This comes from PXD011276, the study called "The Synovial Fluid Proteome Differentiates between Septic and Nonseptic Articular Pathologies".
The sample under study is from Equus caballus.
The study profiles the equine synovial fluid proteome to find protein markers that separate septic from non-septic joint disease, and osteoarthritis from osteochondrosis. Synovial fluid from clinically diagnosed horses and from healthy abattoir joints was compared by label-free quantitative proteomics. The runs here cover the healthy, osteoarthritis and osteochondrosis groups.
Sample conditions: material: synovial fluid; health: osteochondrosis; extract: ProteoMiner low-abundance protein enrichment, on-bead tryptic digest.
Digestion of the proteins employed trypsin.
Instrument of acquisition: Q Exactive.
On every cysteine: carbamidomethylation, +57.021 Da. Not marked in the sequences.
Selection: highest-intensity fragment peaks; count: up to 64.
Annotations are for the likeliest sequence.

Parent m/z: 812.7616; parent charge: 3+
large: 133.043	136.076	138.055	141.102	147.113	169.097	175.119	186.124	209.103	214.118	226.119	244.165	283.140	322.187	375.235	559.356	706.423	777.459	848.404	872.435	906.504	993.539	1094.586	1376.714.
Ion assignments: y1 +R at 175.119, y3 +TV at 375.235, y5 +AI at 559.356, y6 +F at 706.423, y7 +A at 777.459, y8 +E at 906.504, y9 +S at 993.539, y10 +T at 1094.586, y13 +GPQ at 1376.714, b2 +AH at 209.103, b3 +L at 322.187, b10-H2O at 872.435, int(PA-CO) at 141.102, int(PA) at 169.097, int(PQ) at 226.119, int(QGP) at 283.140
Best hit: AHLQGPAGASVAGPQTSEAFAITVR (probable, 90%)
Formula: C106H170N32O34; Calculated mass: 2435.2557 Da; Error: +3.0 ppm; Share of listed intensity explained: 69%; Cleavages seen: 11 of 24; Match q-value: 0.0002; Taxon: Equus caballus; Neutral mass: 2435.263 Da; Residues whose order the peaks leave open: A1-H2, Q4-A12, G13-Q15, A21-I22, T23-V24